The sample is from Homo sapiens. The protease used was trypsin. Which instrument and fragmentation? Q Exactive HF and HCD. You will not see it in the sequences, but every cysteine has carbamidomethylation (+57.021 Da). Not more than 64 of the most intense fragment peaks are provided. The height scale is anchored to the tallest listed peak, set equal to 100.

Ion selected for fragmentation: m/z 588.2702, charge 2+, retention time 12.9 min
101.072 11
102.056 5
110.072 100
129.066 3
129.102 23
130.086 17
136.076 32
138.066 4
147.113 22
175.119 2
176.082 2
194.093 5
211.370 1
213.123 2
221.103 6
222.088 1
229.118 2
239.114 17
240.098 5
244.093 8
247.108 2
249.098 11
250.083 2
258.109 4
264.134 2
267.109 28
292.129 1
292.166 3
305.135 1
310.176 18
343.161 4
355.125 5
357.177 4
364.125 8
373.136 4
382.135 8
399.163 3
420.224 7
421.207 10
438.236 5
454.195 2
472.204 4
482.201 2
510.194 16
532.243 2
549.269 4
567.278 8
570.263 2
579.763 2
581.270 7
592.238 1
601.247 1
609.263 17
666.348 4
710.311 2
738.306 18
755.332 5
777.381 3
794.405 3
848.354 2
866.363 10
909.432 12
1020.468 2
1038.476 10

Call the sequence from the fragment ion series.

Precursor neutral mass is 1174.526 Da (m/z 588.2702, charge state 2+).

y series read C-terminus first; origin at water plus a proton (19.018):
y1 147.113: +128.095 = K
y2 310.176: +163.063 = Y
y3 438.236: +128.060 = Q
y4 567.278: +129.042 = E
y5 666.348: +99.070 = V
y6 794.405: +128.057 = Q
y7 909.432: +115.027 = D
y8 1038.476: +129.044 = E
From the last y ion to the intact peptide (MH+): 137.06 = H

b series, read from the N-terminus, beginning at a proton (1.007):
b2 267.109: +266.102 = a gap that could be E + H
b3 382.135: +115.026 = D
b4 510.194: +128.059 = Q
b5 609.263: +99.069 = V
b6 738.306: +129.043 = E
b7 866.363: +128.057 = Q
Mass difference, last b ion to MH+ minus H2O: 291.16 = a gap that could be K + Y

For the matched peptide, HEDQVEQYK, the calculated mass is 1174.525 Da.

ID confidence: 99%
Peak assignments:
101.07,imm(Q)
102.06,imm(E)
110.07,imm(H)
129.10,y1-H2O
130.09,y1-NH3
136.08,imm(Y)
147.11,y1
229.12,int. VE
239.11,a2
240.10,int. EQ-H2O
244.09,int. DQ
249.10,b2-H2O
258.11,int. EQ
264.13,int. QY-CO
267.11,b2
292.13,int. QY
292.17,y2-H2O
305.14,b5++
310.18,y2
343.16,int. DQV
355.13,int. EDQ-H2O
357.18,int. QVE
364.13,b3-H2O
373.14,int. EDQ
382.14,b3
420.22,y3-H2O
421.21,y3-NH3
438.24,y3
472.20,int. EDQV
482.20,a4
510.19,b4
549.27,y4-H2O
567.28,y4
579.76,p-NH3++
581.27,a5
592.24,b5-NH3
609.26,b5
666.35,y5
710.31,a6
738.31,b6
777.38,y6-NH3
794.41,y6
848.35,b7-H2O
866.36,b7
909.43,y7
1020.47,y8-H2O
1038.48,y8